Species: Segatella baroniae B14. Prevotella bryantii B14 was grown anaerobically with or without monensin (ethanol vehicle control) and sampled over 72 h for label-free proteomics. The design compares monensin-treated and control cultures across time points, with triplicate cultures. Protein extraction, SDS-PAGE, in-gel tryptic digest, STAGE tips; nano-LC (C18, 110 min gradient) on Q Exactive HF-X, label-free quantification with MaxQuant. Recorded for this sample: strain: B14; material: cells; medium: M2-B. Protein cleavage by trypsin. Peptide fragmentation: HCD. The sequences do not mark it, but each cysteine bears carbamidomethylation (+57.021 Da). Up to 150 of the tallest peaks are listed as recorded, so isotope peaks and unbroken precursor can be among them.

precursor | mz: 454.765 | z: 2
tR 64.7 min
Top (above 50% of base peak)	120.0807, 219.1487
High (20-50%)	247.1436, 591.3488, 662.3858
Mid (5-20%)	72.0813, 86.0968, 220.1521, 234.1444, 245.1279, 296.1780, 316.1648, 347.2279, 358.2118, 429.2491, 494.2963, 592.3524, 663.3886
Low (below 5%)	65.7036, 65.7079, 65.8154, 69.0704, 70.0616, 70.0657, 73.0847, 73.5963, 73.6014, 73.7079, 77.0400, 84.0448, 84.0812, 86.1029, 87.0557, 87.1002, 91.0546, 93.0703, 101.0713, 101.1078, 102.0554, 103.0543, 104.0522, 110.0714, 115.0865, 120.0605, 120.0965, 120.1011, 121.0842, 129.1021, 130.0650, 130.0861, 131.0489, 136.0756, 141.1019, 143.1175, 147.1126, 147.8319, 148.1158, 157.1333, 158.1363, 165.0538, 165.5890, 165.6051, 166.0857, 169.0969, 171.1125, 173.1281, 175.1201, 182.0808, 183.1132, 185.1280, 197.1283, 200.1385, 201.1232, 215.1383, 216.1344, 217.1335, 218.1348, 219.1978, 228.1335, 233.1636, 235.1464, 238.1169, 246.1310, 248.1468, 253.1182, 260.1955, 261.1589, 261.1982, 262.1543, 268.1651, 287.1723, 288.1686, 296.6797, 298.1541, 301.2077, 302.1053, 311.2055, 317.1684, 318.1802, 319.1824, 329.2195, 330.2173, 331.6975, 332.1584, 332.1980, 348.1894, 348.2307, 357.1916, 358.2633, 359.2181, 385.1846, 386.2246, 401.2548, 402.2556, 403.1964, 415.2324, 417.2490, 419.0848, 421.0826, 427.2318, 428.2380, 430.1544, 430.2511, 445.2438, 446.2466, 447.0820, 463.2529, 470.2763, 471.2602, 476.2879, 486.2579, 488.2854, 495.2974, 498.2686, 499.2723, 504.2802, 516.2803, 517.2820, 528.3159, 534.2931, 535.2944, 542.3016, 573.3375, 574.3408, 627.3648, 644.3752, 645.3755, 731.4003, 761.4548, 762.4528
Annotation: 147.1126 [y1 +K], 234.1444 [y2 +S], 347.2279 [y3 +L], 494.2963 [y4 +F], 591.3488 [y5 +P], 296.1780 [y5^2+], 662.3858 [y6 +A], 331.6975 [y6^2+], 761.4548 [y7 +V], 247.1436 [b2 +FV], 318.1802 [b3 +A], 415.2324 [b4 +P], 129.1021 [y1-18], 130.0861 [y1-17], 216.1344 [y2-18], 329.2195 [y3-18], 476.2879 [y4-18], 573.3375 [y5-18], 287.1723 [y5-18^2+], 644.3752 [y6-18], 219.1487 [a2], 141.1019 [int(AP-28)], 143.1175 [int(VA-28)], 169.0969 [int(AP)], 171.1125 [int(VA)], 173.1281 [int(LS-28)], 183.1132 [int(LS-18)], 201.1232 [int(LS)], 217.1335 [int(PF-28)], 233.1636 [int(FL-28)], 245.1279 [int(PF)], 261.1589 [int(FL)], 268.1651 [int(VAP)], 316.1648 [int(APF)], 348.1894 [int(FLS)], 358.2118 [int(PFL)], 429.2491 [int(APFL)], 445.2438 [int(PFLS)], 70.0657 [imm(P)], 72.0813 [imm(V)], 84.0812 [imm(K-17)], 86.0968 [imm(L/I)], 101.1078 [imm(K)], 120.0807 [imm(F)], 73.0847 [imm(V) 13C], 87.1002 [imm(L/I) 13C], 121.0842 [imm(F) 13C], 148.1158 [y1 13C], 218.1348 [int(PF-28) 13C], 220.1521 [a2 13C], 235.1464 [y2 13C], 246.1310 [int(PF) 13C], 248.1468 [b2 13C], 296.6797 [y5^2+ 13C], 317.1684 [int(APF) 13C], 319.1824 [b3 13C], 332.1980 [y6^2+ 13C], 348.2307 [y3 13C], 359.2181 [int(PFL) 13C], 430.2511 [int(APFL) 13C], 446.2466 [int(PFLS) 13C], 495.2974 [y4 13C], 574.3408 [y5-18 13C], 592.3524 [y5 13C], 645.3755 [y6-18 13C], 663.3886 [y6 13C], 762.4528 [y7 13C]
Rank 1: FVAPFLSK, 0.99
Molecular formula: C46H69N9O10 | Intensity explained: 90% | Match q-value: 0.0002 | Protein match: Putative outer membrane protein, OMP85 family (PBR_2140, D8DWS2) | Protein positions: 395-402 | Organism: Segatella baroniae | Residues whose order the peaks leave open: none